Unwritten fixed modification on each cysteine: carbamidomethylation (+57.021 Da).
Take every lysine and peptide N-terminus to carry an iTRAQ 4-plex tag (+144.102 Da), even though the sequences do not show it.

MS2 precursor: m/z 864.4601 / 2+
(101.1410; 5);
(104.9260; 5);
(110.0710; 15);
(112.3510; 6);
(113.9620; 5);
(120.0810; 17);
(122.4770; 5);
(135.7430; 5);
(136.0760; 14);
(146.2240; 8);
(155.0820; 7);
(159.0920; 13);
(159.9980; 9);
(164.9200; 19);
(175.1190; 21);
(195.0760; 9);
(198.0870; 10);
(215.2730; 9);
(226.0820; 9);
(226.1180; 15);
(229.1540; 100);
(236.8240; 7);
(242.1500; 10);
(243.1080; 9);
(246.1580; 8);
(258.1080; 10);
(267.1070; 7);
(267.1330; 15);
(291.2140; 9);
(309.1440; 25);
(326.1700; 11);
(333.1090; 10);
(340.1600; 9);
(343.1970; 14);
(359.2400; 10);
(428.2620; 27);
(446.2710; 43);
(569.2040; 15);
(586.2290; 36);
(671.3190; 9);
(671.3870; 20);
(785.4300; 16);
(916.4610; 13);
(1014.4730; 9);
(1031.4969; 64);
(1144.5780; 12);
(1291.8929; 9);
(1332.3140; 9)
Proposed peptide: TISPQNMDILQNPL (near certain, 99%)
Mass error: +0.6 ppm | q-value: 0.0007 | Protein match: Alpha-N-acetylgalactosaminidase (Naga, Q9QWR8) | Location: 288-301 | Protein's organism: Mus musculus | Neutral mass: 1726.906 Da | Specificity: one end was not made by the enzyme | Stretches of unproven order: P4-Q5, L10-Q11, P13-L14
Annotation:
m/z 229.1540: y2
m/z 343.1970: y3
m/z 246.1580: b1
m/z 359.2400: b2
m/z 446.2710: b3
m/z 671.3870: b5
m/z 785.4300: b6
m/z 916.4610: b7
m/z 1031.4969: b8
m/z 1144.5780: b9
m/z 326.1700: y3-NH3
m/z 428.2620: b3-H2O
m/z 1014.4730: b8-NH3
m/z 226.1180: int PQ
m/z 242.1500: int LQ
m/z 243.1080: int QN
m/z 340.1600: int PQN
m/z 586.2290: int PQNMD

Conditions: The sample was obtained from Mus musculus. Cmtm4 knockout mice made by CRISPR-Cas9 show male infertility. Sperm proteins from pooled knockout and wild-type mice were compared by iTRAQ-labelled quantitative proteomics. Conditions of this sample: material: sperm; itraq mix: Cmtm4 knockout and wild type. The protease used was trypsin. These spectra were measured on Q Exactive.